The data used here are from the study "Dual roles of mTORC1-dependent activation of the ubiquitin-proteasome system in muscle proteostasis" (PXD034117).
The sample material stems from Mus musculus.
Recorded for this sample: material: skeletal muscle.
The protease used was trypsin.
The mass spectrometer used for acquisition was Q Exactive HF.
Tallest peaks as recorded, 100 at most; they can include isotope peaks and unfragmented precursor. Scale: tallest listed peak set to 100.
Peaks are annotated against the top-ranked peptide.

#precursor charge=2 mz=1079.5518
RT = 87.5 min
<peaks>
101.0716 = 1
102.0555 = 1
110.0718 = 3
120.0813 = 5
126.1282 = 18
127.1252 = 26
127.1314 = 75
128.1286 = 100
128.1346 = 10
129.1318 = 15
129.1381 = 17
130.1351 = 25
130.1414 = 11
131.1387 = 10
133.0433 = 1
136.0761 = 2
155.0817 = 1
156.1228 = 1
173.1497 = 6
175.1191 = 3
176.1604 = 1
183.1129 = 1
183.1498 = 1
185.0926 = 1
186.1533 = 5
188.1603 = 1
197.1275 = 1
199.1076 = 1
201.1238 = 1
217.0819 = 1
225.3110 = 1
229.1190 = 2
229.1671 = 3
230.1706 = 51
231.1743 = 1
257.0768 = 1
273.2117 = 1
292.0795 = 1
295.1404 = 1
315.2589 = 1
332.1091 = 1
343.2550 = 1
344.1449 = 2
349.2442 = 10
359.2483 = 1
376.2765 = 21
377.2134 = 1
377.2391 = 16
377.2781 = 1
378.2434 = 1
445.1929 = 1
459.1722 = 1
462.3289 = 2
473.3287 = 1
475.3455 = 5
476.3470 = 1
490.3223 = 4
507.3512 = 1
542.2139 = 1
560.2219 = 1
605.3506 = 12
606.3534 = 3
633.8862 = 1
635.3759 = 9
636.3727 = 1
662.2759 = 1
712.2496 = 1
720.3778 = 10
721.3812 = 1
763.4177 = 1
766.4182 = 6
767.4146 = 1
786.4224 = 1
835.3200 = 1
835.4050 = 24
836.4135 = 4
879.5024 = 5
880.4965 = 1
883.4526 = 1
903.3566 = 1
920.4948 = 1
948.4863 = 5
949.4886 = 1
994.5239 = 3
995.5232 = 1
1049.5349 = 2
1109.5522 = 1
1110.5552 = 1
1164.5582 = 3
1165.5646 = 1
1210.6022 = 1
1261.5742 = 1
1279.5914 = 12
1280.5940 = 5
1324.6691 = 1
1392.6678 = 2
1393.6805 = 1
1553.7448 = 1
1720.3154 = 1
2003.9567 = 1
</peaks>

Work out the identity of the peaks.
120.0813 immonium F; 126.1282 tag reporter; 127.1252 tag reporter; 127.1314 tag reporter; 128.1286 tag reporter; 128.1346 tag reporter; 129.1318 tag reporter; 129.1381 tag reporter; 130.1351 tag reporter; 130.1414 tag reporter; 131.1387 tag reporter; 133.0433 immonium C(cam); 201.1238 internal LD-CO; 217.0819 internal TD; 229.1190 internal LD; 230.1706 whole tag; 231.1743 whole tag iso1; 292.0795 internal MC[+57.0215]; 332.1091 internal TDD; 344.1449 internal LDD; 349.2442 a1; 359.2483 y1-NH3; 376.2765 y1; 377.2391 b1; 377.2781 y1 iso1; 378.2434 b1 iso1; 445.1929 internal DDLT; 459.1722 internal LDDD; 462.3289 a2; 475.3455 y2; 476.3470 y2 iso1; 490.3223 b2; 605.3506 b3; 606.3534 b3 iso1; 635.3759 y3; 720.3778 b4; 721.3812 b4 iso1; 766.4182 y4; 767.4146 y4 iso1; 835.4050 b5; 836.4135 b5 iso1; 879.5024 y5; 920.4948 a6; 948.4863 b6; 949.4886 b6 iso1; 994.5239 y6; 995.5232 y6 iso1; 1049.5349 b7; 1109.5522 y7; 1110.5552 y7 iso1; 1164.5582 b8; 1165.5646 b8 iso1; 1210.6022 y8; 1261.5742 b9-H2O; 1279.5914 b9; 1280.5940 b9 iso1; 1392.6678 b10; 1393.6805 b10 iso1; 1553.7448 y11

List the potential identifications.
[+229.1629]-FLDDDLTDDIMC[+57.0215]VK[+229.1629]
Match confidence: 0.99

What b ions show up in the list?
b1, b2, b3, b4, b5, b6, b7, b8, b9 and b10.

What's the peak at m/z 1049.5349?
It is b7 at m/z 1049.5349: the first 7 residues (FLDDDLT), charge 1+.

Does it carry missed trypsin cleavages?
Zero missed sites.

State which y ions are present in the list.
y1, y2, y3, y4, y5, y6, y7, y8 and y11.